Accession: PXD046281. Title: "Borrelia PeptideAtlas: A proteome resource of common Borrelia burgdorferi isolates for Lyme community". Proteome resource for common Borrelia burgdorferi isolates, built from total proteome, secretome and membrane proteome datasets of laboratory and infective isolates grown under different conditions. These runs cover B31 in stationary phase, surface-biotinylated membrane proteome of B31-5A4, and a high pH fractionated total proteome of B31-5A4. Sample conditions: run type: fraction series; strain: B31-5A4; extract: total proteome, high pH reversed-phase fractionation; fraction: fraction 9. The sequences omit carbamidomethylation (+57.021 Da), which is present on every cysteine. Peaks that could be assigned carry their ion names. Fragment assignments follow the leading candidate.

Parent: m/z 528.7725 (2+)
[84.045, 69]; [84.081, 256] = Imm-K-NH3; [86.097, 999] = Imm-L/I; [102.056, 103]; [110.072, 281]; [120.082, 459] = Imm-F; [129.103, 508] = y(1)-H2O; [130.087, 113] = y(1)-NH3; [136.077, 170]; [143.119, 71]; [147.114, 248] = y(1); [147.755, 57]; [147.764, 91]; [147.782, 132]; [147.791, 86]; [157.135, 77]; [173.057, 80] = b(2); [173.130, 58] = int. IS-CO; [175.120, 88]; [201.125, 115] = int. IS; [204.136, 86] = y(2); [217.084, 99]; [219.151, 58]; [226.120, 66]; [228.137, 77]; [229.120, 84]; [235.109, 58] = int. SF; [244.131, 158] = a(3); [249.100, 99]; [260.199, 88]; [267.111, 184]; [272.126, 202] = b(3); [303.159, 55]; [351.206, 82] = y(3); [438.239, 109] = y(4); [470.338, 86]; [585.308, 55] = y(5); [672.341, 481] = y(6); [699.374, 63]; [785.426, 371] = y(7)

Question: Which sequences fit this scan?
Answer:
- N[+0.9840]GVISFSFGK (high)

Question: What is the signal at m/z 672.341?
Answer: m/z 672.341 is y(6): the last 6 residues (SFSFGK), charge 1+.